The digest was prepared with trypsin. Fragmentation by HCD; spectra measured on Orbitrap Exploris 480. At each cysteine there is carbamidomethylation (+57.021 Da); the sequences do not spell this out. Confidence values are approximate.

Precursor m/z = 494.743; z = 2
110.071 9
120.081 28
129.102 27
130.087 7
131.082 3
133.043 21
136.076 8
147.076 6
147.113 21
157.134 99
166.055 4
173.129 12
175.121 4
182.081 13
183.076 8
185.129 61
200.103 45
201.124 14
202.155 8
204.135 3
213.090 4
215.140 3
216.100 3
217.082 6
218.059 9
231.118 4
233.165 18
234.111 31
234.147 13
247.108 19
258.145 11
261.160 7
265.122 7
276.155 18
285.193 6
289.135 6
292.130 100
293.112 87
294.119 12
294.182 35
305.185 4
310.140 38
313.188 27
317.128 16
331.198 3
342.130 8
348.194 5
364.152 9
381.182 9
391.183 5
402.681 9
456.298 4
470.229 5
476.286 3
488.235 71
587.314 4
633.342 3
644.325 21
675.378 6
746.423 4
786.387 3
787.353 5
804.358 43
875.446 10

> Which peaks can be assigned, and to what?
147.113 is y1 +K, 276.155 is y2 +E, 391.183 is y3 +D, 488.235 is y4 +P, 644.325 is y6 +GV, 804.358 is y7 +C, 402.681 is y7^2, 185.129 is b2 +AI, 129.102 is y1-18, 130.087 is y1-17, 258.145 is y2-18, 470.229 is y4-18, 157.134 is a2, 317.128 is internal CGV, 342.130 is internal PDE, 133.043 is imm. C(cam)

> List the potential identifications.
- AICGVPDEK - secure, 99%

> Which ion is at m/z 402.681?
The m/z 402.681 peak is y7^2, meaning the last 7 residues (CGVPDEK), charge 2+.

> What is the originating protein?
Histidine--tRNA ligase (hars, E9QI36), residues 222 to 230.